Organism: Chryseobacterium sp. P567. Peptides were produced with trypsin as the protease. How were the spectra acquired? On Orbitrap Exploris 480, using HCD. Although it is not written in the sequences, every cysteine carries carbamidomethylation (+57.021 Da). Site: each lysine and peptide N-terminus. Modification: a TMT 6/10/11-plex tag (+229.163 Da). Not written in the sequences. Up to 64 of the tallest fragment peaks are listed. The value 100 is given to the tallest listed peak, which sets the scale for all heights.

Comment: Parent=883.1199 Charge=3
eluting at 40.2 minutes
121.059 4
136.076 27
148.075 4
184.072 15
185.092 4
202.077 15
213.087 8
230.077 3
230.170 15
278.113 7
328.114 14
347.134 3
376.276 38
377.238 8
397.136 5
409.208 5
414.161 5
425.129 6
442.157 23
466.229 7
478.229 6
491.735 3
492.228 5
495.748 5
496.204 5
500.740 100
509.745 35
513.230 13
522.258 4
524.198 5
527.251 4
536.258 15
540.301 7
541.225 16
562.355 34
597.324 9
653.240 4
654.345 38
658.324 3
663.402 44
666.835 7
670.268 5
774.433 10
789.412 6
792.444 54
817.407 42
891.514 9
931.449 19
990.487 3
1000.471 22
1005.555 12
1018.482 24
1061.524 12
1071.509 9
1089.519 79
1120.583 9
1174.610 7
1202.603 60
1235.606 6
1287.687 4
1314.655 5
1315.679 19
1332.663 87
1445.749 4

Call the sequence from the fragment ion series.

The 3+ precursor ion, m/z 883.1199, has neutral mass 2646.338 Da.

We read the y series from the C-terminus, starting from water plus a proton (19.018):
y1 376.276: +357.258 = K(+229.16)
y2 562.355: +186.079 = W
y3 663.402: +101.047 = T
y4 792.444: +129.042 = E
y5 891.514: +99.070 = V
y6 1005.555: +114.041 = N
y7 1120.583: +115.028 = D
y8 1235.606: +115.023 = D
y9 1332.663: +97.057 = P
y10 1445.749: +113.086 = L/I
MH+ exceeds the last y ion by 1201.60, corresponding to an unassigned stretch

In the b series, reading runs from the N-terminus and begins at a proton (1.007):
b1 377.238: +376.231 = F with the terminal +229.16
b2 540.301: +163.063 = Y
b3 597.324: +57.023 = G
b4 654.345: +57.021 = G
b5 817.407: +163.062 = Y
b6 931.449: +114.042 = N
b7 1018.482: +87.033 = S
b8 1089.519: +71.037 = A
b9 1202.603: +113.084 = L/I
b10 1315.679: +113.076 = L/I

The peptide matched here is FYGGYNSALIPDDNVETWK; its mass is calculated as 2646.337 Da. The ladders do not distinguish L from I.

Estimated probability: 0.99
Fragment assignments:
y1 +K 376.276
y2 +W 562.355
y3 +T 663.402
y4 +E 792.444
y5 +V 891.514
y6 +N 1005.555
y7 +D 1120.583
y8 +D 1235.606
y9 +P 1332.663
y9++ 666.835
y10 +I 1445.749
b1 +F 377.238
b2 +Y 540.301
b3 +G 597.324
b4 +G 654.345
b5 +Y 817.407
b6 +N 931.449
b7 +S 1018.482
b8 +A 1089.519
b9 +L 1202.603
b10 +I 1315.679
y4-H2O 774.433
y9-H2O 1314.655
y9-NH3++ 658.324
b7-H2O 1000.471
b8-H2O 1071.509
a5 789.412
a7 990.487
a8 1061.524
a9 1174.610
a10 1287.687
int PD-CO 185.092
int PD 213.087
int DN 230.077
int YN 278.113
int PDD 328.114
int PDDN 442.157
int PDDNV 541.225
int PDDNVE 670.268
immonium Y 136.076
whole tag 230.170